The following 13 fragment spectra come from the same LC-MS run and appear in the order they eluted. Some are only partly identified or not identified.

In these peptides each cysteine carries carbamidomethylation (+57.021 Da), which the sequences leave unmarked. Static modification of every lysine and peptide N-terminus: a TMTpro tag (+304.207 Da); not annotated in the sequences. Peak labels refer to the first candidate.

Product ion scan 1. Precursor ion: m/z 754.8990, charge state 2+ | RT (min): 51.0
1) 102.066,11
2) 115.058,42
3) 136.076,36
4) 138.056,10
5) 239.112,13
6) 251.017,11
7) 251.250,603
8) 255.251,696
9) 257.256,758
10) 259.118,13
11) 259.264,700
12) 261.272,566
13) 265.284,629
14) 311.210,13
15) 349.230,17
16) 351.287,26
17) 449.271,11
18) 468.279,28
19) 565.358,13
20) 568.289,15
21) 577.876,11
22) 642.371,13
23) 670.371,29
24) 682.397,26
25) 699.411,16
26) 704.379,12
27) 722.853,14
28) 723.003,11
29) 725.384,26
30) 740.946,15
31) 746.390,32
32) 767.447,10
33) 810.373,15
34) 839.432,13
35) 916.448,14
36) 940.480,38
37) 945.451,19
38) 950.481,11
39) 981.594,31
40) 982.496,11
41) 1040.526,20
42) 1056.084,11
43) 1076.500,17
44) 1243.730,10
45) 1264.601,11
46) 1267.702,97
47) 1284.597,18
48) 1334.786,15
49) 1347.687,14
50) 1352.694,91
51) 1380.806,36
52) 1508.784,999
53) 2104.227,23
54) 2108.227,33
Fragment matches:
* 565.36 = y2 +NK
* 725.38 = y3 +C
* 839.43 = y4 +N
* 940.48 = y5 +T
* 468.28 = b1 +Y
* 670.37 = b3 +TT
* 642.37 = a3
* 746.39 = precursor-NH3^2
* 136.08 = imm Y
Best candidate: YTTNCNK
Match probability: 0.90
Other candidates: none
Elemental formula: C52[13C]14H107N13[15N]4O20S

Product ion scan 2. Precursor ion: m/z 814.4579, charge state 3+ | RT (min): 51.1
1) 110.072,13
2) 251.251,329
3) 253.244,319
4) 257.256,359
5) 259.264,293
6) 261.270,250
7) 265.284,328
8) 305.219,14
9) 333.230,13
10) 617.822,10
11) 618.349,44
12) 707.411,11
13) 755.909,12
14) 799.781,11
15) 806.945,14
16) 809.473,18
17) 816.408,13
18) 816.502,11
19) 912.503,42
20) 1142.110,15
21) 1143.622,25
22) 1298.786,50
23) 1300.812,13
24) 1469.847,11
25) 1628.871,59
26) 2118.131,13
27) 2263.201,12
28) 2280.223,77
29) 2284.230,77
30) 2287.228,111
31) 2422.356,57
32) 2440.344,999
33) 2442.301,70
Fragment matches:
* 809.47 = y4
* 1298.79 = y6 +GK
* 707.41 = y7^2 +D
* 912.50 = y12^2
* 618.35 = b3 +QGQ
* 755.91 = y9-NH3^2
Best candidate: QGQPQAGGDGKTEQK
Match probability: 0.90
Other candidates: none
Elemental formula: C85[13C]21H176N24[15N]6O34; From protein: Heterogeneous nuclear ribonucleoprotein U (Hnrnpu, A0A8C2MNN1); Position in protein: 198-212

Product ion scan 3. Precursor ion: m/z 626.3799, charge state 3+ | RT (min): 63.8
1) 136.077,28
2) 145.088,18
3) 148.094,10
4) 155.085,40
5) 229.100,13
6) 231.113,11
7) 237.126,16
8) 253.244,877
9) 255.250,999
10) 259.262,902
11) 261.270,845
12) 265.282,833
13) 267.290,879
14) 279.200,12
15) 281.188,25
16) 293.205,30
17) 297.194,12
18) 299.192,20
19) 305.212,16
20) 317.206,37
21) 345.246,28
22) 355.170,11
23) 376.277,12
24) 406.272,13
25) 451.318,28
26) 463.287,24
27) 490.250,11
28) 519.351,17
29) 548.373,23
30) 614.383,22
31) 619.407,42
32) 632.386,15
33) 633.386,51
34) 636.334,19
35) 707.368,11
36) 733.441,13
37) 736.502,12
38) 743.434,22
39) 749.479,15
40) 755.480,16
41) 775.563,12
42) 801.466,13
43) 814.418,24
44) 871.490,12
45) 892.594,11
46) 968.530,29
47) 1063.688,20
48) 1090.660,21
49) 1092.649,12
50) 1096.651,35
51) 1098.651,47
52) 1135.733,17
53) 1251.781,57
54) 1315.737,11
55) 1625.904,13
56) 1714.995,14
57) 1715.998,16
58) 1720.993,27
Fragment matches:
* 451.32 = y1 +K
* 614.38 = y2 +Y
* 743.43 = y3 +E
* 871.49 = y5 +GA
* 968.53 = y6 +P
* 1063.69 = b5
* 632.39 = b7^2 +AE
* 892.59 = b3-NH3
* 136.08 = imm Y
Best candidate: KATPGAEYK
Match probability: 0.90
Other candidates: none
Elemental formula: C67[13C]21H144N14[15N]6O23

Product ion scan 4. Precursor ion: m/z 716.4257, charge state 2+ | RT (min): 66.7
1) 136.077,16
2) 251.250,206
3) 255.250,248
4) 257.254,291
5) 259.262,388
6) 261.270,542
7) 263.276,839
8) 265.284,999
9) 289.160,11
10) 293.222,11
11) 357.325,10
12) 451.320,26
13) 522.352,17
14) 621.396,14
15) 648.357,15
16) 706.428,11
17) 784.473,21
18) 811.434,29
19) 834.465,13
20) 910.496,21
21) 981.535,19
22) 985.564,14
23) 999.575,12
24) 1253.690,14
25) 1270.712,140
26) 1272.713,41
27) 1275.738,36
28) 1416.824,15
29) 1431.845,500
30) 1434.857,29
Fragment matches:
* 451.32 = y1 +K
* 522.35 = y2 +A
* 985.56 = y6
* 648.36 = b4
* 811.43 = b5 +Y
* 910.50 = b6 +V
* 981.54 = b7 +A
* 1431.85 = precursor
* 136.08 = imm Y
Best candidate: AASNYVAK
Match probability: 0.90
Other candidates: none
Elemental formula: C52[13C]14H108N12[15N]4O18

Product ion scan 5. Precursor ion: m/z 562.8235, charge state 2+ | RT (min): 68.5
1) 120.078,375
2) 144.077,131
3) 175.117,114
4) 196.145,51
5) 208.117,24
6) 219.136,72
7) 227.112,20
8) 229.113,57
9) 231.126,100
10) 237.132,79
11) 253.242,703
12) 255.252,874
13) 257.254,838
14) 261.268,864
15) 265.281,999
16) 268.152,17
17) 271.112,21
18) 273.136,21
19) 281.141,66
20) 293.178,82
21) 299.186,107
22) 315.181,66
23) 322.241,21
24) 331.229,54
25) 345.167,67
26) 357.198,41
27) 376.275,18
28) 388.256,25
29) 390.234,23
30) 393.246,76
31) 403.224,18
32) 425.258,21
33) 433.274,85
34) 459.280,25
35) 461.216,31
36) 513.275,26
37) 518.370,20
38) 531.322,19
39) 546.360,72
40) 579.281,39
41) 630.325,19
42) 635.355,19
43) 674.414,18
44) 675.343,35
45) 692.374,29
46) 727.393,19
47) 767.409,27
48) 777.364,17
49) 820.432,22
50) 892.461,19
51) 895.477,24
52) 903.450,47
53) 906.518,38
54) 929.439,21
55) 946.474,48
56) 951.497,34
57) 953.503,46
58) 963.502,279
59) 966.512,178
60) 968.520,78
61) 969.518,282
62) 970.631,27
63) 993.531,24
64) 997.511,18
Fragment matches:
* 175.12 = y1 +R
* 579.28 = y5
* 692.37 = y6 +L
* 433.27 = b1 +Q
* 546.36 = b2 +L
* 674.41 = b4 +AG
* 281.14 = y5-H2O^2
* 675.34 = y6-NH3
* 518.37 = a2
* 120.08 = imm F
Best candidate: QLAGFER
Match probability: 0.90
Other candidates: none
Elemental formula: C44[13C]7H82N12[15N]2O14

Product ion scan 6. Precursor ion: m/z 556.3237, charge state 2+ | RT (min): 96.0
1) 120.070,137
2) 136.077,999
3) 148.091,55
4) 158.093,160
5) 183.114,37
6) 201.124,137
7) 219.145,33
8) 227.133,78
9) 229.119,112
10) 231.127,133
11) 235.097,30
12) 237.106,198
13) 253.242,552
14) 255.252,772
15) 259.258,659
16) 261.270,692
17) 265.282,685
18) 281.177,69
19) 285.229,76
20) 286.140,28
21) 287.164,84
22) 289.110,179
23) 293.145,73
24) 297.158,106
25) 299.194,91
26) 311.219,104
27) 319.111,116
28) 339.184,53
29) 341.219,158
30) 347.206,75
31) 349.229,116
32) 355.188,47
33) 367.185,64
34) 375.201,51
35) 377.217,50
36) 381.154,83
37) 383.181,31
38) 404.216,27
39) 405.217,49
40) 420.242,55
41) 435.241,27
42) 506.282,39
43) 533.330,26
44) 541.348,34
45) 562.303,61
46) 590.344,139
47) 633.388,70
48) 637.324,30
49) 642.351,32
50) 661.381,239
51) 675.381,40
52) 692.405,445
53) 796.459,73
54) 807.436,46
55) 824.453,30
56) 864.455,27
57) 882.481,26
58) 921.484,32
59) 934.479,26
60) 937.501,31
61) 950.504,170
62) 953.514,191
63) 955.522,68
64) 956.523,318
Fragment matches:
* 692.41 = y6
* 420.24 = b1 +D
* 533.33 = b2 +L
* 590.34 = b3 +G
* 661.38 = b4 +A
* 824.45 = b5 +Y
* 158.09 = y1-NH3
* 562.30 = y5-NH3
* 675.38 = y6-NH3
* 633.39 = a4
* 136.08 = imm Y
Best candidate: DLGAYLR
Match probability: 0.95
Other candidates: none
Elemental formula: C44[13C]7H83N11[15N]2O14; From protein: Mitochondrial nucleoid factor 1 (LOC100773172, G3I6V1); Position in protein: 26-32

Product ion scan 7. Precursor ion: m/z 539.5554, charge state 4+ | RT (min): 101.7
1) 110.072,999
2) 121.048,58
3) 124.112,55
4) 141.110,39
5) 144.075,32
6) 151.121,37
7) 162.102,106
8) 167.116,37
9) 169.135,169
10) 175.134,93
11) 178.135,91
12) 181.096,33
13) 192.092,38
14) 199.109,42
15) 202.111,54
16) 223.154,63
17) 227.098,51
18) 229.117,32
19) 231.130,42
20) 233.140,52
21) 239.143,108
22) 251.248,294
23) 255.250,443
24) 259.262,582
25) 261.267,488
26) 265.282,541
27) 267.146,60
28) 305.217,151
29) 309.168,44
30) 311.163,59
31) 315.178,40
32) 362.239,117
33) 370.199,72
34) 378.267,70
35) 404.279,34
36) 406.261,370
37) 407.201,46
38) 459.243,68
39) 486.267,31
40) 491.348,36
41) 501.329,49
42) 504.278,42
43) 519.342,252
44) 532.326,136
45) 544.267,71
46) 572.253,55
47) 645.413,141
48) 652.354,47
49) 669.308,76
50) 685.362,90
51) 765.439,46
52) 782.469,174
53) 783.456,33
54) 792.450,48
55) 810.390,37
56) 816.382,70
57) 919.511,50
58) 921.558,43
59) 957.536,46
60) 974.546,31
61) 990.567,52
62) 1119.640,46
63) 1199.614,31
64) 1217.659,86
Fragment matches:
* 532.33 = y4
* 645.41 = y5 +I
* 782.47 = y6 +H
* 990.57 = y8 +AH
* 406.26 = b1 +T
* 519.34 = b2 +I
* 504.28 = b11^3
* 765.44 = y6-NH3
* 1199.61 = y10-NH3
* 501.33 = b2-H2O
* 378.27 = a1
* 491.35 = a2
* 459.24 = AHHI internal
* 572.25 = PEAHH internal
* 669.31 = PPEAHH internal
* 110.07 = imm H
Best candidate: TIPEPPPEAHHIMLLR
Match probability: 0.90
Other candidates: none
Elemental formula: C92[13C]7H160N24[15N]2O25S; From protein: Glutathione S-transferase theta-2 (LOC100766034, G3HY07); Position in protein: 224-239

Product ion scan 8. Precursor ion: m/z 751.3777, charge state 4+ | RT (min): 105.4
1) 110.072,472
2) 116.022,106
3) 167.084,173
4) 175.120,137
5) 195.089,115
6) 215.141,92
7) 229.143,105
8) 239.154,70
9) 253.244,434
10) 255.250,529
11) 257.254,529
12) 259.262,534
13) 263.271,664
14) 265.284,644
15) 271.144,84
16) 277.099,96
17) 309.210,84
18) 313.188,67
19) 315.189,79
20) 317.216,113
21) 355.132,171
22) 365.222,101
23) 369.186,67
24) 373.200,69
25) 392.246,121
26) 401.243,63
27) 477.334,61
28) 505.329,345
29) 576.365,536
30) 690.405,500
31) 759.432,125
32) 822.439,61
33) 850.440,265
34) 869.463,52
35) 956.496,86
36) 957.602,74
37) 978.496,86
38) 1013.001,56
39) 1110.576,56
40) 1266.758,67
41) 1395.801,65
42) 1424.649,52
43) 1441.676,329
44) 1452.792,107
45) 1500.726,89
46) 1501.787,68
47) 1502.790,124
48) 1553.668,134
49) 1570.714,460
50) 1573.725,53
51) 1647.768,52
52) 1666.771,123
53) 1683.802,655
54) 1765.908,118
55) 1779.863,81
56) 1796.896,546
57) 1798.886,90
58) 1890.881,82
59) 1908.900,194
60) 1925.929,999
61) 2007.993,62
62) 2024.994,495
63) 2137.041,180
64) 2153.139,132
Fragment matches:
* 175.12 = y1 +R
* 1110.58 = y9
* 1441.68 = y12 +NCG
* 1570.71 = y13 +E
* 1683.80 = y14 +L
* 1796.90 = y15 +L
* 1925.93 = y16 +E
* 2024.99 = y17 +V
* 1013.00 = y17^2
* 392.25 = b1 +S
* 505.33 = b2 +I
* 576.37 = b3 +A
* 690.41 = b4 +N
* 850.44 = b5 +C
* 978.50 = b6 +Q
* 869.46 = y7-NH3
* 956.50 = y8-NH3
* 1424.65 = y12-NH3
* 1666.77 = y14-NH3
* 1779.86 = y15-NH3
* 1908.90 = y16-NH3
* 477.33 = a2
* 822.44 = a5
* 195.09 = GH internal
* 110.07 = imm H
Best candidate: SIANCQVELLENCGHSVVMERPR
Match probability: 0.99
Other candidates: none
Elemental formula: C118[13C]7H209N37[15N]2O40S3

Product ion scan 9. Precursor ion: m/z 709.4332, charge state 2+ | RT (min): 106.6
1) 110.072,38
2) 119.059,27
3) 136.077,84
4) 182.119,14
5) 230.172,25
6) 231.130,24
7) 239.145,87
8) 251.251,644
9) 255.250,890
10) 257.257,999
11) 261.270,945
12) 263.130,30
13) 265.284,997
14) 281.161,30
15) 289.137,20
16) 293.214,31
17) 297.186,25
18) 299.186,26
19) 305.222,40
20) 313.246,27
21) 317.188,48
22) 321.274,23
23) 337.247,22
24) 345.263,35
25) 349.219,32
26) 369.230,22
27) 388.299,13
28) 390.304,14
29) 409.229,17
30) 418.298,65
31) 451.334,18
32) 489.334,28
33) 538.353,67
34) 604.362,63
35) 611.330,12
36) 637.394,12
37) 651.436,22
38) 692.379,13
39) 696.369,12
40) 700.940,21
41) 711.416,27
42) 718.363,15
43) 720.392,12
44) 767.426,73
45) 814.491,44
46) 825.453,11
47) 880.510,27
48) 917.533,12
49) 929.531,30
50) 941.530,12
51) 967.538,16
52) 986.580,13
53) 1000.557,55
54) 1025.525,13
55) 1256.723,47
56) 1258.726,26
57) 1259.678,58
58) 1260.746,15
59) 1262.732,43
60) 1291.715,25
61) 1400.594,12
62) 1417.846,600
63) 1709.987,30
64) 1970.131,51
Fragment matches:
* 538.35 = y2 +SK
* 651.44 = y3 +I
* 814.49 = y4 +Y
* 929.53 = y5 +D
* 1000.56 = y6 +A
* 418.30 = b1 +L
* 489.33 = b2 +A
* 604.36 = b3 +D
* 767.43 = b4 +Y
* 880.51 = b5 +I
* 967.54 = b6 +S
* 390.30 = a1
* 1417.85 = precursor
* 136.08 = imm Y
Best candidate: LADYISK
Match probability: 0.90
Other candidates: none
Elemental formula: C53[13C]14H110N10[15N]4O18; From protein: PRA1 family protein (Arl6ip5, G3GS61); Position in protein: 179-185

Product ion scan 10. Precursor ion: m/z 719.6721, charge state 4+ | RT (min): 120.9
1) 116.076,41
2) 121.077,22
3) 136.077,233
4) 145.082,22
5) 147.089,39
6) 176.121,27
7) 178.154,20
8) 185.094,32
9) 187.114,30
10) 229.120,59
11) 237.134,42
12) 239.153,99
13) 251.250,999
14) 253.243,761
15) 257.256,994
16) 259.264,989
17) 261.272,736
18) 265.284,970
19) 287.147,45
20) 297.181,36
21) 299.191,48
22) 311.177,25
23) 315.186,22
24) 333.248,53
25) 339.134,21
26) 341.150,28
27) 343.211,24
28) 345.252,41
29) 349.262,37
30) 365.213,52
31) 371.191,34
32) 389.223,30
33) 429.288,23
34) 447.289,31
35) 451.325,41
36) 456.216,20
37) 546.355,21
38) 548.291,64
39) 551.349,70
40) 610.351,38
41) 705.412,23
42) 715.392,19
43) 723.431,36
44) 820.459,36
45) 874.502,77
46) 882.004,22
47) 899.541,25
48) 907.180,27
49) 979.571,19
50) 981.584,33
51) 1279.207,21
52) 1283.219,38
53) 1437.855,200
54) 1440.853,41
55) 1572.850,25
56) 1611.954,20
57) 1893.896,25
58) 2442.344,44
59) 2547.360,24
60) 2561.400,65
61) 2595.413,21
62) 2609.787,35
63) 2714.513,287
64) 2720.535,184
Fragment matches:
* 451.33 = y1 +K
* 447.29 = b2 +AA
* 610.35 = b3 +Y
* 723.43 = b4 +L
* 705.41 = b4-H2O
* 882.00 = b11-H2O^2
* 136.08 = imm Y
Best candidate: AAYLQETGKPLDEMLRK
Match probability: 0.90
Other candidates: none
Elemental formula: C110[13C]21H218N26[15N]6O36S

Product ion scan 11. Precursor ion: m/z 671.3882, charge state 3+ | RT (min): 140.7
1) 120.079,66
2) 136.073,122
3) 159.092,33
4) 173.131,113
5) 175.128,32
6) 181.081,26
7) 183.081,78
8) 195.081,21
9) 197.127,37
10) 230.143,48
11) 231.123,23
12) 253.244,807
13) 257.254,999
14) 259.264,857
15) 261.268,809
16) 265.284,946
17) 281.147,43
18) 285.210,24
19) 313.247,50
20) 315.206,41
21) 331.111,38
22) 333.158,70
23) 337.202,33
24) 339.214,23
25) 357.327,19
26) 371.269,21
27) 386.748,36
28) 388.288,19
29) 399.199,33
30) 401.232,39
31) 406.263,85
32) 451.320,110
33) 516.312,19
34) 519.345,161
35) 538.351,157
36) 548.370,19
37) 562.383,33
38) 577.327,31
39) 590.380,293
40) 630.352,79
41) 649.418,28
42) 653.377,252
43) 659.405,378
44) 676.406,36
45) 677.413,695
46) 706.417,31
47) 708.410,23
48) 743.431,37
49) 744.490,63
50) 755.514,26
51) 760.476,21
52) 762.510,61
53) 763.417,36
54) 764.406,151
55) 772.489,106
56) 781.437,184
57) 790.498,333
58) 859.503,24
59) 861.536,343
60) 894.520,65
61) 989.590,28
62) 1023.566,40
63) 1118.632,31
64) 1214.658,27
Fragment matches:
* 451.32 = y1 +K
* 538.35 = y2 +S
* 653.38 = y3 +D
* 781.44 = y4 +Q
* 894.52 = y5 +L
* 1023.57 = y6 +E
* 406.26 = b1 +T
* 519.35 = b2 +L
* 590.38 = b3 +A
* 677.41 = b4 +S
* 790.50 = b5 +L
* 861.54 = b6 +A
* 989.59 = b7 +Q
* 1118.63 = b8 +E
* 764.41 = y4-NH3
* 659.41 = b4-H2O
* 772.49 = b5-H2O
* 562.38 = a3
* 649.42 = a4
Best candidate: TLASLAQELQDSK
Match probability: 0.99
Other candidates: none
Elemental formula: C75[13C]14H152N18[15N]4O29

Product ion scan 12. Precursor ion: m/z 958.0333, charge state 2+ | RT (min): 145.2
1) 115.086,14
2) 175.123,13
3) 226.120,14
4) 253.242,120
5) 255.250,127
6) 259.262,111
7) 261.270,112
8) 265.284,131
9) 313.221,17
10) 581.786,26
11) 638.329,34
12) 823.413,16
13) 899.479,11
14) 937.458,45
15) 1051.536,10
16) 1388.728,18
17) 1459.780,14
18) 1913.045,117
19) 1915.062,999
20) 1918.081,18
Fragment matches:
* 899.48 = y8
* 1915.06 = precursor
Best candidate: VGILDVDLCGPSIPR
Match probability: 0.60
Other candidates: none

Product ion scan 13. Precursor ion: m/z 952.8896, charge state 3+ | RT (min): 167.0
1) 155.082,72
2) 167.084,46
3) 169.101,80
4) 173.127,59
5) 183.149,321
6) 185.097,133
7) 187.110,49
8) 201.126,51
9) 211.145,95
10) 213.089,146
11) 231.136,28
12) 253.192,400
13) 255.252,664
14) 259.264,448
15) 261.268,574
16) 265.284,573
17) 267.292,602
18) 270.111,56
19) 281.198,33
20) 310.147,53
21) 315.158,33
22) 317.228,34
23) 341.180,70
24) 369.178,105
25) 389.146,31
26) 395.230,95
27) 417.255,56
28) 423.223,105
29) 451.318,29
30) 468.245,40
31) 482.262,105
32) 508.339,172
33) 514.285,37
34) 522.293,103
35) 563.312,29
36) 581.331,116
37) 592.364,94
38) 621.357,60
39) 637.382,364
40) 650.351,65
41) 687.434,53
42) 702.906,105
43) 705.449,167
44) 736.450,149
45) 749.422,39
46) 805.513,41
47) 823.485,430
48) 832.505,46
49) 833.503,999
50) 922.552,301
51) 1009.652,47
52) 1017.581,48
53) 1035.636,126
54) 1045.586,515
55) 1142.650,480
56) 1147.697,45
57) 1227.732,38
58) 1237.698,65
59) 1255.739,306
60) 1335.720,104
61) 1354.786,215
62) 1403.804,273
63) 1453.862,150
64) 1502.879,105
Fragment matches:
* 451.32 = y1 +K
* 508.34 = y2 +G
* 637.38 = y3 +E
* 736.45 = y4 +V
* 823.49 = y5 +S
* 922.55 = y6 +V
* 1035.64 = y7 +I
* 1403.80 = y11
* 1502.88 = y12 +V
* 592.36 = b3 +SLS
* 705.45 = b4 +L
* 833.50 = b5 +Q
* 1045.59 = b7 +PD
* 1142.65 = b8 +P
* 1255.74 = b9 +I
* 1354.79 = b10 +V
* 1453.86 = b11 +V
* 687.43 = b4-H2O
* 1237.70 = b9-H2O
* 805.51 = a5
* 1227.73 = a9
* 155.08 = PG internal
* 183.15 = PI-CO internal
* 211.15 = PI internal
* 213.09 = PD internal
* 369.18 = VPGD internal
* 423.22 = PDPI internal
* 482.26 = PGDVI internal
* 522.29 = PDPIV internal
* 581.33 = PGDVIV internal
* 621.36 = PDPIVV internal
Best candidate: SLSLQPDPIVVPGDVIVSVEGK
Match probability: 0.99
Other candidates: none
Elemental formula: C117[13C]14H220N26[15N]4O39

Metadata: The sample originates from Cricetulus griseus. The sample: run type: fraction series; strain: CHO-K1 GS; material: cells; extract: tryptic peptides, high pH reversed-phase fraction; fraction: fraction 3. Enzyme: trypsin. Instrument = timsTOF Pro.